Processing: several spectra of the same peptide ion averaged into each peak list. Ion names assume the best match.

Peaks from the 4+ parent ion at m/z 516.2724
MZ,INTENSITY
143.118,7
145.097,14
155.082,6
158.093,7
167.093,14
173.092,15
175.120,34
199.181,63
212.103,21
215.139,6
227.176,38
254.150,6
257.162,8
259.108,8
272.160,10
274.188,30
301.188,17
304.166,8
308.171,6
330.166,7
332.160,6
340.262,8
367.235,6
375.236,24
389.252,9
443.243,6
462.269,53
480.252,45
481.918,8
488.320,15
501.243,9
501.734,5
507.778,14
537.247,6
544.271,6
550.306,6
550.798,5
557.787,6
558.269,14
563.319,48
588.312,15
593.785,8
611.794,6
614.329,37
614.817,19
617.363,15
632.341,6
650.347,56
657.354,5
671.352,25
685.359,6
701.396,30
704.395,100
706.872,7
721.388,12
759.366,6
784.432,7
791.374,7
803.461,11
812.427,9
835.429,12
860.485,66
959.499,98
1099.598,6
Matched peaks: 175.120 -> y1 +R, 274.188 -> y2 +V, 375.236 -> y3 +T, 462.269 -> y4 +S, 563.319 -> y5 +T, 650.347 -> y6 +S, 721.388 -> y7 +A, 835.429 -> y8 +N, 537.247 -> y14+++, 227.176 -> b2 +IL, 340.262 -> b3 +I, 1099.598 -> b9, 550.306 -> b9++, 614.329 -> b10++ +Q, 671.352 -> b11++ +N, 706.872 -> b12++ +A, 158.093 -> y1-NH3, 257.162 -> y2-NH3, 632.341 -> y6-H2O, 199.181 -> a2, 550.798 -> b9++ isotope
Sequences that fit:
  ILILHADH(+57.02)EQNASTSTVR | 45%
  ILILH(+57.02)ADHEQNASTSTVR | 40%
  ILILHADHE(+57.02)QNASTSTVR | 10%
  ILILHAD(+57.02)HEQNASTSTVR | 5%
Positional isomers that this scan does not fully resolve.
Protein: Citrate synthase (gltA, P0ABH7)
Position in protein: 223-240
Protein's organism: Escherichia coli

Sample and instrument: Taxonomy: Escherichia coli. The technique used to fragment the peptides was HCD.